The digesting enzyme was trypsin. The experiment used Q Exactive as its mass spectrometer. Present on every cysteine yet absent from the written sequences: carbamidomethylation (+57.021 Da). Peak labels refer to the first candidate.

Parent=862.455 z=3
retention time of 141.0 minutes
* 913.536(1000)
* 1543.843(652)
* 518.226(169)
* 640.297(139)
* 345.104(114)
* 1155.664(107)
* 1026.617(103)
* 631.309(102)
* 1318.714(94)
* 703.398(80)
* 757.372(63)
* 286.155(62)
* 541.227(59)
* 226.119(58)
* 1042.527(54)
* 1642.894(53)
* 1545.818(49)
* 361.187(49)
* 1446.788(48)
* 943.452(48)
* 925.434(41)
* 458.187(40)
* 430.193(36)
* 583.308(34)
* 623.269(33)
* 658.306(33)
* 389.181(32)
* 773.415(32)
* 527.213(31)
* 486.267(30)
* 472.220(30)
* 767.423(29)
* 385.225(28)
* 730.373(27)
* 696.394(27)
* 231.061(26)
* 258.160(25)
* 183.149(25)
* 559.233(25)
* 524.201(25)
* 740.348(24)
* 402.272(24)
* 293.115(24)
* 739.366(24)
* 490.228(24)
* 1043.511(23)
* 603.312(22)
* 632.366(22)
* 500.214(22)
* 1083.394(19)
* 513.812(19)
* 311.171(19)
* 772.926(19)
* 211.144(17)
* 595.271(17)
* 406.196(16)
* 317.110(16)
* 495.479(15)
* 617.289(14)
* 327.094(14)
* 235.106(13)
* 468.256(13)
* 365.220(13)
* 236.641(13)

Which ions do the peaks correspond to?
y4 402.272, y6 +TE 632.366, y7 +A 703.398, y9 +PL 913.536, y10 +L 1026.617, y10++ 513.812, y11 +E 1155.664, y12 +Y 1318.714, y14 +GA 1446.788, y15 +P 1543.843, y16 +V 1642.894, b2 +DD 231.061, b3 +N 345.104, b4 +I 458.187, b5 +T 559.233, b6 +V 658.306, b7 +V 757.372, b8 +W 943.452, b9 +V 1042.527, b3-H2O 327.094, b5-H2O 541.227, b6-H2O 640.297, b7-H2O 739.366, b7-NH3 740.348, b8-H2O 925.434, a3 317.110, a4 430.193, int. LP-CO 183.149, int. LP 211.144, int. PGA 226.119, int. AY 235.106, int. VW-CO 258.160, int. VW 286.155, int. YE 293.115, int. VVW 385.225, int. PGAY 389.181, int. YEL 406.196, int. PGAYE 518.226, int. PLATEA 583.308, int. PGAYEL 631.309

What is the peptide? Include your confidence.
1. DDNITVVWVPGAYELPLATEALAK [near certain, 99%]

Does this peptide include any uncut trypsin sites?
There are none.